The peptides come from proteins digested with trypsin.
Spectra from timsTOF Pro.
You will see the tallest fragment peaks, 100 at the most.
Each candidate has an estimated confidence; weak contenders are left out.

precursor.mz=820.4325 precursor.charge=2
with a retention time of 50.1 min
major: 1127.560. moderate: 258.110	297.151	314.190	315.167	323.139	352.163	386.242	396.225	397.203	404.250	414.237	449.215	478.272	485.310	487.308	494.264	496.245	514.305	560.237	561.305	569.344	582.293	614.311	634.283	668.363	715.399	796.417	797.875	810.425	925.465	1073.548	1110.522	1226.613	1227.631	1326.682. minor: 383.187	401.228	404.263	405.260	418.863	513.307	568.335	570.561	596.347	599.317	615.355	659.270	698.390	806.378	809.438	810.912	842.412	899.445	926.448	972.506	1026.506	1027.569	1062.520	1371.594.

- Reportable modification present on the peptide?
  Negative.

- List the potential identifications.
  SLNVVTTEQTYSAVK
Reliability: confident, 99%
Close rivals: none in contention

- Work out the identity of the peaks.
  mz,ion
404.250,y4
668.363,y6
796.417,y7
925.465,y8
1026.506,y9
1127.560,y10
1226.613,y11
315.167,b3
414.237,b4
513.307,b5
715.399,b7
972.506,b9
1073.548,b10
386.242,y4-H2O
1110.522,y10-NH3
297.151,b3-H2O
396.225,b4-H2O
397.203,b4-NH3
596.347,b6-H2O
485.310,a5
258.110,internal EQ

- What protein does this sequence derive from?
  YD repeat protein (Fjoh_2667, A5FDH9), residues 481 to 495.

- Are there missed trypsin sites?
  It has none.

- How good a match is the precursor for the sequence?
  Computed m/z 820.4305, giving +2.4 ppm error.

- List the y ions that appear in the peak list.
  y4, y6, y7, y8, y9, y10 and y11.